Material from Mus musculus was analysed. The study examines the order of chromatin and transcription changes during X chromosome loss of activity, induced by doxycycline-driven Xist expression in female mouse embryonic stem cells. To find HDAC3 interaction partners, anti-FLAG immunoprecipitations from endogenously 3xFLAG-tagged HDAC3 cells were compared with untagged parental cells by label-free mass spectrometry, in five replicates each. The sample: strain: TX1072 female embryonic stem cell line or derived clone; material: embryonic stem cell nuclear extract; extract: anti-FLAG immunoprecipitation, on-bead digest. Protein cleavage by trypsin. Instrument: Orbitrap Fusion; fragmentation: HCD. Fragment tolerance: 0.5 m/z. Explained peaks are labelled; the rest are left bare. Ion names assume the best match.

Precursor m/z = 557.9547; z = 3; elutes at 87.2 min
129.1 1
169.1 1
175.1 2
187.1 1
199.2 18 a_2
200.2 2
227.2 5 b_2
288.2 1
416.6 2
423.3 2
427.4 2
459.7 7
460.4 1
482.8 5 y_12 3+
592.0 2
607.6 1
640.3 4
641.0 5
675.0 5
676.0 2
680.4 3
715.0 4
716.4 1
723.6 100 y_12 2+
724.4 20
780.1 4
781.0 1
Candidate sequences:
#1 [Gln->pyro-Glu]-QDNPKLDSM[Oxidation]RSILR	75%
#2 GAALFLQQGNSPQGQR	5%
#3 other	20%
Neutral mass: 1670.842 Da